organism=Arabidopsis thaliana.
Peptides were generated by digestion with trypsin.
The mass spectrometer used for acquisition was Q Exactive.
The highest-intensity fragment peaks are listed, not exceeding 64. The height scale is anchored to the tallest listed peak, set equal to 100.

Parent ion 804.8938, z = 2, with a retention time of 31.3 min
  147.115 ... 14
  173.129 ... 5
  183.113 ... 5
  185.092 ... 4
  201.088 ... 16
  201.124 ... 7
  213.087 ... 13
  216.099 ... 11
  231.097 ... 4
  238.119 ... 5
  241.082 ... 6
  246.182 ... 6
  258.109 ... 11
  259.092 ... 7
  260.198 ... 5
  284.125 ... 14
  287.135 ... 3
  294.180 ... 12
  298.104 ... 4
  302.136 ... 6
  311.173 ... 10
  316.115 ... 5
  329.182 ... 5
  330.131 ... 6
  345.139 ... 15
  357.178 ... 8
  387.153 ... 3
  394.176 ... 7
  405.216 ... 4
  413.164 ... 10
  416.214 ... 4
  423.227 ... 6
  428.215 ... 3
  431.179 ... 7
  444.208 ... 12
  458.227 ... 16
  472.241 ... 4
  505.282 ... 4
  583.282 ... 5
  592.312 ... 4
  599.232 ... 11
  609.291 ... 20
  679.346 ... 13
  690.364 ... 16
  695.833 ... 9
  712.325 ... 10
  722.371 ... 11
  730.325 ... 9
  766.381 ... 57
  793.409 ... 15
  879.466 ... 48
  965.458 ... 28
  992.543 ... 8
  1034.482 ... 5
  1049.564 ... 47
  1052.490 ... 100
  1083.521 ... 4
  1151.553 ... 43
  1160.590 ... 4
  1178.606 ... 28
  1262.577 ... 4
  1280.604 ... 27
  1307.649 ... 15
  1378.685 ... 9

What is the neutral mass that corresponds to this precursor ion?
Result 1607.773 Da; calc: (m/z − 1.00728) × 2.

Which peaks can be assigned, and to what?
147.115  y1
246.182  y2
505.282  y4
592.312  y5
679.346  y6
766.381  y7
879.466  y8
992.543  y9
1049.564  y10
1178.606  y11
1307.649  y12
1378.685  y13
231.097  b2
302.136  b3
431.179  b4
730.325  b7
1160.590  y11-H2O
213.087  b2-H2O
284.125  b3-H2O
413.164  b4-H2O
599.232  b6-H2O
712.325  b7-H2O
201.088  internal AE
216.099  internal SQ
241.082  internal EE-H2O
259.092  internal EE
298.104  internal EEG-H2O
316.115  internal EEG
330.131  internal AEE
387.153  internal AEEG

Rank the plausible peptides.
{"ETAEEGLISSSQMVK": "99%"}
Another precursor seems to contribute: ISQEVSGDALGEEFK, 2+, precursor 804.89. Ions: b2 201.124, y2 294.180, b3 329.182, y3 423.227, b4 458.227, y5 609.291, y6 722.371, y7 793.409, y9 965.458, y10 1052.490, y11 1151.553, y12 1280.604